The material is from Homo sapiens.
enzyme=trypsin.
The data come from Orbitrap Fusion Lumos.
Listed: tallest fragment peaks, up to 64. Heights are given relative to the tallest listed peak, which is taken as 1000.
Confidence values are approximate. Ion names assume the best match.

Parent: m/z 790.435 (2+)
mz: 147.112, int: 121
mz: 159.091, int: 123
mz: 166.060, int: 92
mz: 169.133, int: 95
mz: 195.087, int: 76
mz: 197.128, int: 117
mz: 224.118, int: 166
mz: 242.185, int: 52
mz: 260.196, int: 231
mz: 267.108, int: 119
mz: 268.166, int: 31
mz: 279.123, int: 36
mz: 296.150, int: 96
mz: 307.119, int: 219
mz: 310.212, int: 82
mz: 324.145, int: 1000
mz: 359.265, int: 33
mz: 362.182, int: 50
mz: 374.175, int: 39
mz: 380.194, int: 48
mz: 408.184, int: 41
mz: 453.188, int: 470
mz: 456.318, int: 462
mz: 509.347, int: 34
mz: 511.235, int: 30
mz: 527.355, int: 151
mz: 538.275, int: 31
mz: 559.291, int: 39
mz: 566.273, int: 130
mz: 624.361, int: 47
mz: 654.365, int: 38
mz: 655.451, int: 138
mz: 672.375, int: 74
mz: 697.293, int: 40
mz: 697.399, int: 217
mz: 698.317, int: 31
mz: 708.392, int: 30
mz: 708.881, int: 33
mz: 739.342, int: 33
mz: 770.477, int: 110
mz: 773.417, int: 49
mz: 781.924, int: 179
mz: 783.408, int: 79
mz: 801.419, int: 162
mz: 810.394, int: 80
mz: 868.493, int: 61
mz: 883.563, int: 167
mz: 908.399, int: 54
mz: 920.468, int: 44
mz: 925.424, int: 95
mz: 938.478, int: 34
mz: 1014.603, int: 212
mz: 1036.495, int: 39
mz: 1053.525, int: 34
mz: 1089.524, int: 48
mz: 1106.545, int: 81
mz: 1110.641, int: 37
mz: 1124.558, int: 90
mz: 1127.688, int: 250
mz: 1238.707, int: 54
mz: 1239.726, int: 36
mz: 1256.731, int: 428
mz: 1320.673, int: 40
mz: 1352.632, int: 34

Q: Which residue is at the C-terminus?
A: Lysine, i.e. K.

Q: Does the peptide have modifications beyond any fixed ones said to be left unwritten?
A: None.

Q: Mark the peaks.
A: 147.112: y1, 159.091: Imm-W, 169.133: internal PV-CO, 197.128: internal PV, 242.185: y2-H2O, 260.196: y2, 267.108: internal HE, 268.166: internal APV, 296.150: a2, 310.212: internal PVL, 324.145: b2, 359.265: y3, 362.182: internal HEL-H2O, 374.175: internal ELM, 380.194: internal HEL, 453.188: b3, 456.318: y4, 511.235: internal HELM, 527.355: y5, 538.275: a4, 566.273: b4, 655.451: y6, 697.399: y12++, 770.477: y7, 781.924: precursor-NH3++, 810.394: b6, 883.563: y8, 925.424: b7, 1014.603: y9, 1036.495: b8-NH3, 1053.525: b8, 1106.545: b9-H2O, 1124.558: b9, 1127.688: y10, 1256.731: y11, 1320.673: b11

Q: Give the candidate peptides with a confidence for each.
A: WHELMLDKAPVLK [confident, 99%]

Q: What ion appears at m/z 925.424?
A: Peak m/z 925.424 -> b7: the first 7 residues (WHELMLD), charge 1+.

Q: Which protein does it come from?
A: Acid ceramidase (ASAH1, Q13510), residues 62 to 74.